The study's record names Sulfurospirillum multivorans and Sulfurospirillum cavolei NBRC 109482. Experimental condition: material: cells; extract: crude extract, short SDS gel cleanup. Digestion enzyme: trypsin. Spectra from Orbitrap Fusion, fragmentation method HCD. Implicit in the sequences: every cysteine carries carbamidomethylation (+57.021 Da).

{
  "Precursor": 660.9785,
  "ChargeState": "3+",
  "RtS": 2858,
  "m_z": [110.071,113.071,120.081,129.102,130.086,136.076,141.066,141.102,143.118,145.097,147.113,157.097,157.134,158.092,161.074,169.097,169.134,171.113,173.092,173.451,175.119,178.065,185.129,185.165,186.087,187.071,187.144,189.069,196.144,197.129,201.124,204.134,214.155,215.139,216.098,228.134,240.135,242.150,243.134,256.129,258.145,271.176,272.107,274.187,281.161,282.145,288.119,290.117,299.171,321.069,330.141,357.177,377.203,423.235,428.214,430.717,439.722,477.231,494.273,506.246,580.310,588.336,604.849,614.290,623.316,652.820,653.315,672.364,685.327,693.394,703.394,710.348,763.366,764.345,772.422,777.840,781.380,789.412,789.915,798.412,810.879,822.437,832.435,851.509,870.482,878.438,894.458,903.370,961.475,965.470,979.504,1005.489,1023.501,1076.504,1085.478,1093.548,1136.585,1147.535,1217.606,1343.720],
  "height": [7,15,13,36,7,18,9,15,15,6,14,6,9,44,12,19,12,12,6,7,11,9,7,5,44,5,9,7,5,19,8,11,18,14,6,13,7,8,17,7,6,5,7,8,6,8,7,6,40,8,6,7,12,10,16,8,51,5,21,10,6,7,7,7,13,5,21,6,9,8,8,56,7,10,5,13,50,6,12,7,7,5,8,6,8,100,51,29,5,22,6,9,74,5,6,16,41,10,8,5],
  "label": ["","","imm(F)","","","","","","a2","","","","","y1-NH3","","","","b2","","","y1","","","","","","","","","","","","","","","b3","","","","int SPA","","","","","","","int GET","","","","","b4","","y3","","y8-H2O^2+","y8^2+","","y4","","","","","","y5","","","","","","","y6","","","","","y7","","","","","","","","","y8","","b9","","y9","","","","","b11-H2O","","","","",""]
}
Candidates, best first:
1) VAGETNTDDLSPASEAFTR, probability 99%
Modifications: none; Calculated mass: 1979.9072 Da; Precursor error: +3.2 ppm; Intensity explained: 34%; Cleavages seen: 12 of 18; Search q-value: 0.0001
Looks chimeric with: GMTASTEGVADYLAHNSEK, 3+, precursor 660.97. Ions: 147.11 = y1, 189.07 = b2, 290.12 = b3, 477.23 = y4, 614.29 = y5, 685.33 = y6, 798.41 = y7, 961.48 = y8, 1076.50 = y9, 1147.54 = y10